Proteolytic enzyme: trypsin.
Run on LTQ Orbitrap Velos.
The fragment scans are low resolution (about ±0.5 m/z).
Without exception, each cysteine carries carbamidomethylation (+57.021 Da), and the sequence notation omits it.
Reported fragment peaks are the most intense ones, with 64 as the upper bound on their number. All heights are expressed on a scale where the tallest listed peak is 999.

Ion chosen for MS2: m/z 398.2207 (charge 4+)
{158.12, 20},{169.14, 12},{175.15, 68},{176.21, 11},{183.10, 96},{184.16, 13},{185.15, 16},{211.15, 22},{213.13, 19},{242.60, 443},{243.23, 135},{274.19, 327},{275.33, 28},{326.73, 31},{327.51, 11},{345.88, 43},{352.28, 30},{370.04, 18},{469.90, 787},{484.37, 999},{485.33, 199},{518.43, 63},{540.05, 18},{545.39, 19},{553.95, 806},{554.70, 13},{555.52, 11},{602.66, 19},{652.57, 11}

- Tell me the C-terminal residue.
  Arginine, symbol R.

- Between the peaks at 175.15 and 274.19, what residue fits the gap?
  With a residue mass of 99.07, valine (V) matches the gap of 99.04.

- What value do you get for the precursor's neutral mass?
  1588.854 Da, found by subtracting 1.00728 from the m/z and multiplying the difference by 4.

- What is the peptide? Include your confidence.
  CKVHNEGLPAPIVR (very strong, 99%)

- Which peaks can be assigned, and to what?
  y1 175.15, y4++ 242.60, y2 274.19, y6++ 326.73, b9+++ 345.88, b8++ 469.90, y4 484.37, y4 isotope 485.33, b9++ 518.43, b10++ 553.95

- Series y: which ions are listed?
  y1, y2, y4 and y6.

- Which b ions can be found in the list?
  b8, b9 and b10.